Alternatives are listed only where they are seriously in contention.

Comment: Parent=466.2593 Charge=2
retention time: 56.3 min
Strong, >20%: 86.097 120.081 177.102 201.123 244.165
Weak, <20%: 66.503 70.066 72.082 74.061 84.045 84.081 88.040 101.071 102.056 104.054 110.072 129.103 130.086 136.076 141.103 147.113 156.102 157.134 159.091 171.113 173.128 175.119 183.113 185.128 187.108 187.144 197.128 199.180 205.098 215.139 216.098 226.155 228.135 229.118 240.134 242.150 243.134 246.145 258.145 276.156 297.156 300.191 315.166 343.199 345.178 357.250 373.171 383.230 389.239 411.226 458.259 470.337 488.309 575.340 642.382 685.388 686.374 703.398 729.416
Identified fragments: y1 +K 147.113 | y2 +E 276.156 | y3 +L 389.239 | y4 +V 488.309 | y5 +S 575.340 | y6 +Q 703.398 | b2 +DL 229.118 | y1-H2O 129.103 | y1-NH3 130.086 | y2-H2O 258.145 | y6-H2O 685.388 | y6-NH3 686.374 | y6-H2O 2+ 343.199 | a1 88.040 | a2 201.123 | internal-SV 187.108 | internal-LE-CO 215.139 | internal-QS 216.098 | internal-LQ 242.150 | internal-LE 243.134 | internal-QSV-H2O 297.156 | internal-SVL 300.191 | internal-QSV 315.166 | imm. V 72.082 | imm. E-H2O 84.045 | imm. K-NH3 84.081 | imm. L/I 86.097 | imm. Q 101.071 | imm. E 102.056
Candidates, best first:
  DLQSVLEK | 0.99
PTMs: none
Monoisotopic mass: 930.5022 Da
Precursor error: +2.0 ppm
Bonds covered: 6 of 7
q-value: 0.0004
Residues whose order the peaks leave open: D1-L2

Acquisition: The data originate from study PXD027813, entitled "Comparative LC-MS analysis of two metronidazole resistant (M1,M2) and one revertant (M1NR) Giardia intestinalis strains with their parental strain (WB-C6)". Organism: Giardia lamblia ATCC 50803. The sample: material: trophozoite cells; medium: TYI-S-33; strain: WB-C6; genotype: parental, metronidazole sensitive. The peptides result from digestion with trypsin. MS2 spectra: HCD, acquired on Q Exactive Plus.